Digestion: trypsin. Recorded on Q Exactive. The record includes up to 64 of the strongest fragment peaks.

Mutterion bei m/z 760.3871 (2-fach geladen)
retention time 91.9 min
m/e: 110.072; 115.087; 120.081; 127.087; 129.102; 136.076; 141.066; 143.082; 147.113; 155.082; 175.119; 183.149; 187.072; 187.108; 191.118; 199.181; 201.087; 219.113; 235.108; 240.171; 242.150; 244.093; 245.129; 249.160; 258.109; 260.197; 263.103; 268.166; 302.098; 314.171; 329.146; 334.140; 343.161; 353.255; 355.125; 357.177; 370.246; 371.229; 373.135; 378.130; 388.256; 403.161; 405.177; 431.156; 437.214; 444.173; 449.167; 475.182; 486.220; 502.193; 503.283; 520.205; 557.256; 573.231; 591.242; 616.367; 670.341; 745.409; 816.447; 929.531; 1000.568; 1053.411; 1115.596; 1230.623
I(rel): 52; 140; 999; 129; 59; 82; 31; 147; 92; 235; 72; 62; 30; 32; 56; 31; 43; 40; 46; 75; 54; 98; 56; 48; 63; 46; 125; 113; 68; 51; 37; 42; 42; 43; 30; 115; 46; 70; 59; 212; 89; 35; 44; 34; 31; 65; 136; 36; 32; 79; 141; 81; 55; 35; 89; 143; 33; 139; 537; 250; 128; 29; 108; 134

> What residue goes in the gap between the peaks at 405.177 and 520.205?
For a gap of 115.028, the match is aspartate (D), with residue mass 115.027.

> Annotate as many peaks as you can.
147.113: y1, 260.197: y2, 388.256: y3, 503.283: y4, 616.367: y5, 745.409: y6, 816.447: y7, 929.531: y8, 1000.568: y9, 1115.596: y10, 1230.623: y11, 143.082: b2, 405.177: b4, 520.205: b5, 591.242: b6, 129.102: y1-H2O, 370.246: y3-H2O, 371.229: y3-NH3, 502.193: b5-H2O, 573.231: b6-H2O, 115.087: a2, 187.072: DA internal, 191.118: AF-CO internal, 201.087: AE internal, 219.113: AF internal, 235.108: FD-CO internal, 242.150: QL internal, 244.093: DQ internal, 263.103: FD internal, 302.098: DDA internal, 314.171: IAE internal, 334.140: AFD internal, 357.177: LDQ internal, 378.130: FDD internal, 449.167: AFDD internal, 486.220: ELDQ internal, 120.081: imm(F)

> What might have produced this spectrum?
* AAFDDAIAELDQLK - firm

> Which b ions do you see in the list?
b2, b4, b5 and b6.

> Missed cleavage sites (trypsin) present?
No site was missed.

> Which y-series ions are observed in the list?
y1, y2, y3, y4, y5, y6, y7, y8, y9, y10 and y11.

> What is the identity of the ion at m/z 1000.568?
The identity of the m/z 1000.568 peak is y9: the last 9 residues (AIAELDQLK), charge 1+.